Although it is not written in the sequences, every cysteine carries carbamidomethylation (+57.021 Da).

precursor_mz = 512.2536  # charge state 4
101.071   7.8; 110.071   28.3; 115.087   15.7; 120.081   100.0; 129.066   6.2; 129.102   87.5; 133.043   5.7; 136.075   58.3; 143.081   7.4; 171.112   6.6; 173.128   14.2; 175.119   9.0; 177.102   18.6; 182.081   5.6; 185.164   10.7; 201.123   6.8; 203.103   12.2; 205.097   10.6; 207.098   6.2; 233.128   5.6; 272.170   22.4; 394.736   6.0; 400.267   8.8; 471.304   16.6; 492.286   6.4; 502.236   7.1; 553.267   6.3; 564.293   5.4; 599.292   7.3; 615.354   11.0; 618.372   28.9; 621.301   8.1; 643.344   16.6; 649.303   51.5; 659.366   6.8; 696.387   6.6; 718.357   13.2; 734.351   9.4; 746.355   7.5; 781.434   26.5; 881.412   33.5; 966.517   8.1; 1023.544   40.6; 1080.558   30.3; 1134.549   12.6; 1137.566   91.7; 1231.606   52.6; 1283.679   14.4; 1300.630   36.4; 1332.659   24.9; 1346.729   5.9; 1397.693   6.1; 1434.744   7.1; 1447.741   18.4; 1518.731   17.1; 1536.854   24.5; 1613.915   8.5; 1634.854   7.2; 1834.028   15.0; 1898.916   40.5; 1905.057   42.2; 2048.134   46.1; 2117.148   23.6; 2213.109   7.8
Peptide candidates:
#1 FGGRSSGPYGGGGQYFAKPR (99%)
Elemental formula: C92H132N28O26
Monoisotopic mass: 2044.9868 Da
Intensity explained: 48%
Cleavages seen: 14 of 19
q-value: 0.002
Source protein: Heterogeneous nuclear ribonucleoprotein A1 (Hnrnpa1, P49312)
Residues: 281-300
Protein's organism: Mus musculus
Fragment assignments: 101.071 is imm Q, 120.081 is imm F, 136.075 is imm Y, 175.119 is y1, 177.102 is a2, 205.097 is b2, 272.170 is y2, 400.267 is y3, 471.304 is y4, 618.372 is y5, 649.303 is b7, 718.357 is a8, 746.355 is b8, 781.434 is y6, 966.517 is y8, 1023.544 is y9, 1080.558 is y10, 1137.566 is y11, 1300.630 is y12, 1397.693 is y13, 1898.916 is y19

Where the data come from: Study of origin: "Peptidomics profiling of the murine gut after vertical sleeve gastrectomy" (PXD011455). The sample was sourced from Mus musculus. Recorded for this sample: extract: 80% acetonitrile supernatant, HLB solid phase extraction, reduced and alkylated peptides. Keep in mind that nobody digested this sample with a protease before measuring it. These spectra were measured on Q Exactive.